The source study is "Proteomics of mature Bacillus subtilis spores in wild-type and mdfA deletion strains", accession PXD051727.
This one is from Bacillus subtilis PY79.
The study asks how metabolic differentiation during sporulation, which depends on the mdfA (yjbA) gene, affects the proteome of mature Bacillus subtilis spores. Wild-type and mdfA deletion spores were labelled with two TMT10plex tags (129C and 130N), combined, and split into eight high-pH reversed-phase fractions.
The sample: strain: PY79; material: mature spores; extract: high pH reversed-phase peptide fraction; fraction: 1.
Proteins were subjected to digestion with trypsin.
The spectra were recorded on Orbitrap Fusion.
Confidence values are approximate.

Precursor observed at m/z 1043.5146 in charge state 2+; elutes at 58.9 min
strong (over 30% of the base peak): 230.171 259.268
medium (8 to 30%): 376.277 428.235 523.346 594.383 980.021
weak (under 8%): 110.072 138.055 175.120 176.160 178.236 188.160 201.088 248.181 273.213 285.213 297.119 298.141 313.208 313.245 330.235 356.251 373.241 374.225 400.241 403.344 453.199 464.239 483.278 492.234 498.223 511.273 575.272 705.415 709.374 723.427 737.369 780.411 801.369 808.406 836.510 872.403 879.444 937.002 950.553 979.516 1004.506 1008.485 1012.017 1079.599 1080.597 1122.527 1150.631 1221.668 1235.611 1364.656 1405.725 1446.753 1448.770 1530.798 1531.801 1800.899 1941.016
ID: (+229.16)-M(+15.99)DM(+15.99)PEAAENLEAFK(+229.16) (prob. 99%)
Error: -0.9 ppm
Matched intensity: 39%
From protein: GTPase Obg (obg, P20964)
Position in protein: 284-297
Organism: Bacillus subtilis
Observed mass: 2085.015 Da
Residues whose order the peaks leave open: M1-D2, M3-E5
Fragment ions: 230.171 = tag ion | 298.141 = internal PEA | 376.277 = y1 | 428.235 = b2-CH4SO | 464.239 = a2 | 492.234 = b2 | 498.223 = internal PEAAE | 523.346 = y2 | 575.272 = b3-CH4SO | 594.383 = y3 | 705.415 = y4-H2O | 723.427 = y4 | 801.369 = b5-CH4SO | 836.510 = y5 | 872.403 = b6-CH4SO | 950.553 = y6 | 1079.599 = y7 | 1150.631 = y8 | 1221.668 = y9 | 1530.798 = y12-CH4SO | 1531.801 = y12-CH4SO isotope